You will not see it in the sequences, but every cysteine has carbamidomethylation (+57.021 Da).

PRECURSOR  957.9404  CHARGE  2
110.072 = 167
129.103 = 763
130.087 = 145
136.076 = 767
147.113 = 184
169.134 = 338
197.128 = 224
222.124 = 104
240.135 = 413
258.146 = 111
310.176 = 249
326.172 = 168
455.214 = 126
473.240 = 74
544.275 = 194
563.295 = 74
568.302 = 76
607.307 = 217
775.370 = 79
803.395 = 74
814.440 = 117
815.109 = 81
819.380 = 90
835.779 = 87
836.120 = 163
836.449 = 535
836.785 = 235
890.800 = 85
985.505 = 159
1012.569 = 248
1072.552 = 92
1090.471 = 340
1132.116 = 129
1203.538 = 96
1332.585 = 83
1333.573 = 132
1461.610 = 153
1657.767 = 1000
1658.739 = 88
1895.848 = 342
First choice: EKPVEELMNWDAYYK (fairly high)
Modified residues: none; Chemical formula: C88H127N19O27S; Mass error: -10.8 ppm; Share of listed intensity explained: 62%; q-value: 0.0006; Observed mass: 1913.866 Da; Order taken from the database: E1-K2, P3-V4, M8-D11
Peak labels: y1-18 = 129.103, y1-17 = 130.087, Imm-Y = 136.076, y1 = 147.113, PV-28 internal = 169.134, PV internal = 197.128, b2-18 = 240.135, b2 = 258.146, y2 = 310.176, PVE internal = 326.172, PVEE internal = 455.214, y3 = 473.240, y4 = 544.275, y8 = 1090.471, y9 = 1203.538, y10 = 1332.585, y11 = 1461.610, y13 = 1657.767

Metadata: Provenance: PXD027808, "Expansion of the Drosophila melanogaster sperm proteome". Organism: Drosophila melanogaster. Sample details: strain: w1118; material: sperm from seminal vesicles; time: 7 days old; medium: cornmeal medium. The digest was prepared with trypsin. Measurements were performed with Q Exactive as the instrument.